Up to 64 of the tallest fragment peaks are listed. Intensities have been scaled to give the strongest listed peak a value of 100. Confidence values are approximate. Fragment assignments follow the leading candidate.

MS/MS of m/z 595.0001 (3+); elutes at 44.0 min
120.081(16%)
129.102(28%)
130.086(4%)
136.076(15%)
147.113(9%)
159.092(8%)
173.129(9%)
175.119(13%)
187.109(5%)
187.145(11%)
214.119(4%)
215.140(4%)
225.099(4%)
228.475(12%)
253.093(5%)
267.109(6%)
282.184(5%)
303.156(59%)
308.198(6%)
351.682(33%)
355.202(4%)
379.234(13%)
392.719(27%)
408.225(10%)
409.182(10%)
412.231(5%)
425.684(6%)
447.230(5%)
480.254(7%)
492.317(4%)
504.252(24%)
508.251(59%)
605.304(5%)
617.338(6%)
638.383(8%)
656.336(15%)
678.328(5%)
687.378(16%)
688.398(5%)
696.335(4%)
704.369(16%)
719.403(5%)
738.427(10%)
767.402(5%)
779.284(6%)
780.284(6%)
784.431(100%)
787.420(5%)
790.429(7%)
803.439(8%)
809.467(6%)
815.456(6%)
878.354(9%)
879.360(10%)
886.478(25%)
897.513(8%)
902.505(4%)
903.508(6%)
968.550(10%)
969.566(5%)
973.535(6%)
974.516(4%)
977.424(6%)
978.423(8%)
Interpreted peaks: 147.113 is y(1); 187.109 is y(3)++; 687.378 is y(6); 784.431 is y(7); 392.719 is y(7)++; 897.513 is y(8); 968.550 is y(9); 267.109 is b(2); 409.182 is b(4); 508.251 is b(5); 605.304 is b(6); 303.156 is b(6)++; 351.682 is b(7)++; 408.225 is b(8)++; 886.478 is b(9); 129.102 is y(1)-H2O; 130.086 is y(1)-NH3; 355.202 is y(3)-H2O; 767.402 is y(7)-NH3; 480.254 is a(5); 282.184 is internal PLA; 308.198 is internal PPL; 379.234 is internal PPLA; 412.231 is internal PSAR; 492.317 is internal PPLAI
Putative peptide: HEAAVPPLAIPSARPEK (confidence 99%)
Mods: none | Calculated monoisotopic mass: 1781.9788 Da | Matched intensity: 60% | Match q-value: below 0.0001 | Source protein: Zinc finger CCCH domain-containing protein 14 (ZC3H14, Q6PJT7) | Location: 110-126 | Protein's organism: Homo sapiens
Probable second peptide in the scan: KDSEDM(+15.99)GVVVSLGTGNR/3 at m/z 593.96, with 175.119 is y(1); 447.230 is y(4); 504.252 is y(5); 617.338 is y(6); 704.369 is y(7); 779.284 is b(7); 803.439 is y(8); 878.354 is b(8); 902.505 is y(9); 977.424 is b(9)

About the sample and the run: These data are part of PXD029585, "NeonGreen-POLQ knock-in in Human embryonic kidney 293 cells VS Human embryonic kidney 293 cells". Species of origin: Homo sapiens. Sample details: strain: HEK-293T; material: nuclear extract; extract: mNeonGreen-Trap immunoprecipitation. Enzyme: trypsin. Spectra from Orbitrap Exploris 480, fragmentation method HCD.